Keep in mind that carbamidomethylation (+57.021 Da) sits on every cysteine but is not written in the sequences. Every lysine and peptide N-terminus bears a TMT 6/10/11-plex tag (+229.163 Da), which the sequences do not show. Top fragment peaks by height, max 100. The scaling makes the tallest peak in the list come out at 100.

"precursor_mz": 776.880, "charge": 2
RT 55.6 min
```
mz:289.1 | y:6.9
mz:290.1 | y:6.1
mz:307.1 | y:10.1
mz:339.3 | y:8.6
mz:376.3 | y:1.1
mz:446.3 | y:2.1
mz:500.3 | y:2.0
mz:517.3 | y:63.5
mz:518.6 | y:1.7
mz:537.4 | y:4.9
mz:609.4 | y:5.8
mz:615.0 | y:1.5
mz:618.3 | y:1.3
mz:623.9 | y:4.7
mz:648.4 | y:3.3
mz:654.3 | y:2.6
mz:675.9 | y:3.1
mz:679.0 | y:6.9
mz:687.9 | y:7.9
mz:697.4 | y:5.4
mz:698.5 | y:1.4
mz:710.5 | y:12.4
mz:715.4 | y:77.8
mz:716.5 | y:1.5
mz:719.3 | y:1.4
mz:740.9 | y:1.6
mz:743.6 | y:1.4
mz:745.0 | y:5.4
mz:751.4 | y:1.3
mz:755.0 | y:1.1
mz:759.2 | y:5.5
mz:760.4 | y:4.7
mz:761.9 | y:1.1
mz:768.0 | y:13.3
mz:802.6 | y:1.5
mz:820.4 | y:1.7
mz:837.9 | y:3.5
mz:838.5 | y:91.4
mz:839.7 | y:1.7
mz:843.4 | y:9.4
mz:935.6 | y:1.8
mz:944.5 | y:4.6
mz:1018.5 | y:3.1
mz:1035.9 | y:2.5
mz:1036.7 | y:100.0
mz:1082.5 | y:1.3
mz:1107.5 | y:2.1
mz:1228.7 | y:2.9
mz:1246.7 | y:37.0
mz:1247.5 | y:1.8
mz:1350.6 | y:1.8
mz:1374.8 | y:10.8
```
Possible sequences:
1. SEYTQPTPIQC: firm, 99%
PTMs: only the fixed ones; Formula: C64[13C]4H106N15[15N]O23S; Monoisotopic mass: 1551.7442 Da; Bond coverage: 8 of 10; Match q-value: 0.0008; Protein's organism: Homo sapiens; Precursor neutral mass: 1551.745 Da; Specificity: one end was not made by the enzyme
Fragment ions:
307.1 → y2
517.3 → y4
715.4 → y6
843.4 → y7
944.5 → y8
1107.5 → y9
446.3 → b2
609.4 → b3
710.5 → b4
838.5 → b5
935.6 → b6
1036.7 → b7
1246.7 → b9
1374.8 → b10
697.4 → y6-H2O
820.4 → b5-H2O
1018.5 → b7-H2O
1228.7 → b9-H2O
768.0 → prec-H2O++
698.5 → y6-H2O 13C
716.5 → y6 13C
839.7 → b5 13C
1247.5 → b9 13C

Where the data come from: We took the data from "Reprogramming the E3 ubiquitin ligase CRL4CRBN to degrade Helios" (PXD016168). Origin (species): Homo sapiens. Sample conditions: run type: fraction series; strain: Jurkat; material: cells; health: T-cell acute lymphoblastic leukemia cell line; time: 4 hours; tmt channels: vehicle (DMSO) x3, ALV1 1 µM, ALV2 1 µM; fraction: 24. The digesting enzyme was trypsin. Fragmentation by CID; spectra measured on Orbitrap Fusion Lumos. Low-resolution MS/MS; allow 0.5 m/z on fragment masses.